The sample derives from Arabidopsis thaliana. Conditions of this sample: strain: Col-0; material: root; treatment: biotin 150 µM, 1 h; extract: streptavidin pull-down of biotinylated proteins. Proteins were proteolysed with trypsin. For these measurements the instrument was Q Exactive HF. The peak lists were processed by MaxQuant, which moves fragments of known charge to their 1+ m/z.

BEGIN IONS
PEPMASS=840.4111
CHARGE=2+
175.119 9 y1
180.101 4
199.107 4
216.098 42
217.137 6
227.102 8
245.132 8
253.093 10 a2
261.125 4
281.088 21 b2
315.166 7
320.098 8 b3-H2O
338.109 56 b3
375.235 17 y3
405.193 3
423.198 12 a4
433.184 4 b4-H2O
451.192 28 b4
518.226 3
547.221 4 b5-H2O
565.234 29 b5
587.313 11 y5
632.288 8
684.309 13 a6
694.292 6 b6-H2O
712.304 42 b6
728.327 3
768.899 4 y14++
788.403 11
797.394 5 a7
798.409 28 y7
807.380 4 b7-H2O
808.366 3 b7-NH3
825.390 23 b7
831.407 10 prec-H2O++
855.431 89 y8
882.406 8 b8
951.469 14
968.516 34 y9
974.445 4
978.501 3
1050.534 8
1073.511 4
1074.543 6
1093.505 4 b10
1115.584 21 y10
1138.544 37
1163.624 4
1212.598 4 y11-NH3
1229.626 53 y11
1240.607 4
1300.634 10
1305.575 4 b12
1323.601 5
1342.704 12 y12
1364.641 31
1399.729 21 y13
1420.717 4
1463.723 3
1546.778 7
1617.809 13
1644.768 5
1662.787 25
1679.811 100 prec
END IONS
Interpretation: (+27.99)-DHGINFIGPNPDSIR (very likely)
Molecular formula: C73H110N22O24 | Theoretical neutral mass: 1678.8063 Da | Matched intensity: 70% | Bonds covered: 11 of 14 | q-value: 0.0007 | Precursor neutral mass: 1678.808 Da | Order not shown by the fragments: P9-N10, P11-D12, S13-I14